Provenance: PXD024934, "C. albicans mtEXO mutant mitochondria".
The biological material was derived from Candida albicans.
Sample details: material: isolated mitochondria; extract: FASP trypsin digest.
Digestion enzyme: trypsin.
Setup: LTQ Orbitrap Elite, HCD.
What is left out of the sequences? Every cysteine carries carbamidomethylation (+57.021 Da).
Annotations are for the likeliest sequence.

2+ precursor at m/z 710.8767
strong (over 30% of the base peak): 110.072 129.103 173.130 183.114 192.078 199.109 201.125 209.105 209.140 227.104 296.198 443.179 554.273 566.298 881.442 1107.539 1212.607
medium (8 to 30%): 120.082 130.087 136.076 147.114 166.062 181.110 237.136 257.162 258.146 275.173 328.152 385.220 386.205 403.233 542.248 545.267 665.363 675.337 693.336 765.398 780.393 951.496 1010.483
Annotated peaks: 129.103 (y1-H2O), 130.087 (y1-NH3), 136.076 (Y immonium), 147.114 (y1), 173.130 (a2), 183.114 (b2-H2O), 199.109 (int PE-CO), 201.125 (b2), 227.104 (int PE), 257.162 (y2-H2O), 258.146 (y2-NH3), 275.173 (y2), 296.198 (b3-H2O), 328.152 (int PET), 385.220 (y3-H2O), 386.205 (y3-NH3), 403.233 (y3), 443.179 (int PETD), 542.248 (int PETDV), 545.267 (y9-H2O(2+)), 554.273 (y9(2+)), 566.298 (y4), 665.363 (y5), 780.393 (y6), 881.442 (y7), 1010.483 (y8), 1107.539 (y9)
ID: ISLPETDVYQQK (near certain)
Modified residues: none
Formula: C63H101N15O22
Calculated monoisotopic mass: 1419.7246 Da
Precursor error: +10.0 ppm
Backbone bonds with an ion: 10 of 11